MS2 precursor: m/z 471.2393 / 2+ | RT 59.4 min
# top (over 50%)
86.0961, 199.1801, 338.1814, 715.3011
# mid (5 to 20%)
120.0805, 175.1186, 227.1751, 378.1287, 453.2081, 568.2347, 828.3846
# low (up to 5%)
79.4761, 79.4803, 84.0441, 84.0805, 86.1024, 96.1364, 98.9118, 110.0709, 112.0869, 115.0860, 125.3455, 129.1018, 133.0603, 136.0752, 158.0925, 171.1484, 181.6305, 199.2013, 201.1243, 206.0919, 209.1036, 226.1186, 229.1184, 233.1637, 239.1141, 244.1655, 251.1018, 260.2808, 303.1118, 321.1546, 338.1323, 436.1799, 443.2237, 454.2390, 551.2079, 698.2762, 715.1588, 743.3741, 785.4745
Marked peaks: y1 +R at 175.1186, y2 +Y at 338.1814, y3 +D at 453.2081, y4 +D at 568.2347, y5 +F at 715.3011, y6 +I at 828.3846, b2 +II at 227.1751, y1-17 at 158.0925, y2-17 at 321.1546, y3-17 at 436.1799, y4-17 at 551.2079, y5-17 at 698.2762, a2 at 199.1801, internal-FDD at 378.1287, imm. L/I at 86.0961, imm. R-17 at 112.0869, imm. F at 120.0805, imm. Y at 136.0752
Candidates, best first:
* IIFDDYR (very high)
PTMs: none; Formula: C44H64N10O13; Calculated mass: 940.4654 Da; Precursor error: -1.5 ppm; Precursor neutral mass: 940.464 Da; Stretches of unproven order: none

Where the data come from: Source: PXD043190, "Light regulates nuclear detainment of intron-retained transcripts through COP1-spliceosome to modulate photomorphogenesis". The biological source of the sample is Arabidopsis thaliana. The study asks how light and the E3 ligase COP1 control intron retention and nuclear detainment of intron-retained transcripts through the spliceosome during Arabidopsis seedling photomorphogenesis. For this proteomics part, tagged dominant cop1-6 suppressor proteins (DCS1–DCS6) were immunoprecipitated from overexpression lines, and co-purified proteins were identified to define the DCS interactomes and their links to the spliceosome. Experimental condition: genotype: DCS2 overexpression (YFP tag); treatment: immunoprecipitation bait DCS2 (YFP tag). Proteins were proteolysed with trypsin. The spectra come from Orbitrap Fusion, and fragmentation was by HCD.